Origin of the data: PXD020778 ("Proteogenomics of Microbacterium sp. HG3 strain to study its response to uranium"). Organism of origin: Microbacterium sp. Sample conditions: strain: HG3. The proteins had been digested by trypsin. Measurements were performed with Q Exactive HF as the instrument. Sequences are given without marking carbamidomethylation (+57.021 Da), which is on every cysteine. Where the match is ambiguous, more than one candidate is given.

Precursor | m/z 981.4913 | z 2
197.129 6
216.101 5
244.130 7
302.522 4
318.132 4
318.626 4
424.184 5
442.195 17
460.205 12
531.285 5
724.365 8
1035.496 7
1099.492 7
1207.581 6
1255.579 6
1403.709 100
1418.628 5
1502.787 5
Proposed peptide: SETAAVPVAVCQFAPTASR
Posterior probability: 90%
Could also be: none close
PTMs: only the fixed ones; Molecular formula: C84H136N24O28S; Calculated mass: 1960.9677 Da; Error: +0.2 ppm; Share of listed intensity explained: 76%; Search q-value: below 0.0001; Precursor neutral mass: 1960.968 Da
Interpreted peaks:
197.129 6 internal VP
216.101 5 ?
244.130 7 internal TAA
302.522 4 ?
318.132 4 b3
318.626 4 ?
424.184 5 ?
442.195 17 b5-H2O
460.205 12 b5
531.285 5 y5
724.365 8 ?
1035.496 7 ?
1099.492 7 ?
1207.581 6 y11
1255.579 6 ?
1403.709 100 y13
1418.628 5 ?
1502.787 5 y14